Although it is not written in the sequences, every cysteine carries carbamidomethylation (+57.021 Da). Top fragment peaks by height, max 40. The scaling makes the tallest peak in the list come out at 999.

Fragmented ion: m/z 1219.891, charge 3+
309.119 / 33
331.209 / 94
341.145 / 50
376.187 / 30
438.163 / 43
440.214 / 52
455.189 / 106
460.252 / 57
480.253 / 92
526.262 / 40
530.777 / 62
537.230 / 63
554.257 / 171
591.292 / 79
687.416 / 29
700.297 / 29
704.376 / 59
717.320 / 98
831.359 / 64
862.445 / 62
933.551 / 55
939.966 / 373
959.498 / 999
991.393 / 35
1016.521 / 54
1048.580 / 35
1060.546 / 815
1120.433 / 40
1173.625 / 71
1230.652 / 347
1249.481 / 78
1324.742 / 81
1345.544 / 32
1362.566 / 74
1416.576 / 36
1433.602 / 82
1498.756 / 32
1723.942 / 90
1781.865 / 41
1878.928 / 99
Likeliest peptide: PDQVYNCEELACGETVLFAACGITPGTLMEGVR, highly likely / PDQVNYCEELACGETVLFAACGITPGTLMEGVR, less likely
PTMs: only the fixed ones
Cleavages seen: 12 of 32
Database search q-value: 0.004
Protein: D-fructose 1,6-bisphosphatase class 2/sedoheptulose 1,7-bisphosphatase (slr2094, P73922)
Protein's organism: Synechocystis sp.
Residues the ladder does not order: P1-Q3, Y5-N6, C7-C21, G26-T27, G31-R33
Marked peaks (best match): 331.21 -> y3+, 341.15 -> b3+, 440.21 -> b4+, 460.25 -> y4+, 480.25 -> y9++, 530.78 -> y10++, 591.29 -> y5+, 700.30 -> b6-NH3+, 704.38 -> y6+, 717.32 -> b6+, 862.45 -> y8+, 959.50 -> y9+, 1060.55 -> y10+, 1173.63 -> y11+, 1230.65 -> y12+

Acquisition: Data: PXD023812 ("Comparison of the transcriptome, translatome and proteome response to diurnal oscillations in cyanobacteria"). Sample: Synechocystis sp. PCC 6803 substr. GT-I. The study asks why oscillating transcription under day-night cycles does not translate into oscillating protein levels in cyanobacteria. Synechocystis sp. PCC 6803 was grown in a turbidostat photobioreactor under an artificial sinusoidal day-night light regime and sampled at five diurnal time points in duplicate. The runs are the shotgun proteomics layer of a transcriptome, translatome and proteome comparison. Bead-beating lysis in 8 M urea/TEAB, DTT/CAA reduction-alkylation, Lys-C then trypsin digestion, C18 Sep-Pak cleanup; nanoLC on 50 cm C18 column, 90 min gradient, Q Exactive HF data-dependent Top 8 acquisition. Experimental condition: strain: PCC 6803 substrain GT-I; material: cells; medium: BG-11; setting: turbidostat photobioreactor, artificial day-night light regime, 7% CO2. Peptides were generated by digestion with trypsin. Measured on Q Exactive HF (HCD).